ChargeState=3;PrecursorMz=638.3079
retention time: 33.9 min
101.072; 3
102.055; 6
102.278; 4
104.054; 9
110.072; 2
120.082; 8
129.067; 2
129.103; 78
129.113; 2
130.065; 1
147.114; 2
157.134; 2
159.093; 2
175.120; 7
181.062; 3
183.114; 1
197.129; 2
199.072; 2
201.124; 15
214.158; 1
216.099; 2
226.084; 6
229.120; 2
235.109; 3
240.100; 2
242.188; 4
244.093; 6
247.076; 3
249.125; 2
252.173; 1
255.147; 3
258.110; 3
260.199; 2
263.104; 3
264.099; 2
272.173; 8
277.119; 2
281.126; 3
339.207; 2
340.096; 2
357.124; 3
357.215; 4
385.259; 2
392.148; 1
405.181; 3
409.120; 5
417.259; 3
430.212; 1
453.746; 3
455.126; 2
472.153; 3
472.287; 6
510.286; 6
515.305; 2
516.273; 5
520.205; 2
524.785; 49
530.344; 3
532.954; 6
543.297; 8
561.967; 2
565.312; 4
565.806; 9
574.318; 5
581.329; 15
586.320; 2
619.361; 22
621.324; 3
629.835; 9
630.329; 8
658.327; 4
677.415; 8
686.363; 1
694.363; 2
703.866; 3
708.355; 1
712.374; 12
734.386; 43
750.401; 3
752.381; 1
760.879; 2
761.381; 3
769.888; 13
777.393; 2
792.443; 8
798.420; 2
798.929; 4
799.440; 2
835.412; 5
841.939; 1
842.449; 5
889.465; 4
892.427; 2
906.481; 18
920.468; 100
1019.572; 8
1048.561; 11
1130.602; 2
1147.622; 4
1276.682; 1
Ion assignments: 175.12 [y1], 417.26 [y3], 530.34 [y4], 677.42 [y5], 339.21 [y5^2+], 792.44 [y6], 906.48 [y7], 453.75 [y7^2+], 1019.57 [y8], 510.29 [y8^2+], 1147.62 [y9], 574.32 [y9^2+], 1276.68 [y10], 712.37 [y11^2+], 769.89 [y12^2+], 835.41 [y13^2+], 892.43 [y14^2+], 244.09 [b2], 889.47 [y7-NH3], 1130.60 [y9-NH3], 565.31 [y9-H2O^2+], 565.81 [y9-NH3^2+], 629.84 [y10-H2O^2+], 630.33 [y10-NH3^2+], 703.87 [y11-NH3^2+], 760.88 [y12-H2O^2+], 761.38 [y12-NH3^2+], 226.08 [b2-H2O], 357.12 [b3-H2O], 472.15 [b4-H2O], 102.06 [a1], 216.10 [a2], 392.15 [int(DFE)], 405.18 [int(FEQ)], 520.21 [int(DFEQ)], 101.07 [imm Q], 104.05 [imm M], 120.08 [imm F], 129.11 [imm R]
Peptide: ENMDFEQINDFLNKR, probability 0.99
PTMs: none
Formula: C82H125N23O28S
Calculated monoisotopic mass: 1911.8785 Da
Error: +12.2 ppm
Bond coverage: 13 of 14
Neutral mass: 1911.902 Da
Likely co-fragmented peptide: DLKWDFSIPR [z=2] - 229.12 [b2], 272.17 [y2], 357.22 [b3], 385.26 [y3], 472.29 [y4], 543.30 [b4], 619.36 [y5], 658.33 [b5], 734.39 [y6], 920.47 [y7], 1048.56 [y8]

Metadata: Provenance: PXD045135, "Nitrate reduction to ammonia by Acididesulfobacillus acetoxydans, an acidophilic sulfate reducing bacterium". Organism(s): Acididesulfobacillus acetoxydans. The sample: strain: DSM 29876; material: cells; medium: anoxic basal medium with glycerol and yeast extract; time: mid-exponential phase; treatment: sulfate as electron acceptor (20 mM sulfate). Peptides were produced with trypsin as the protease. Acquisition details: instrument Orbitrap Exploris 480, fragmentation HCD.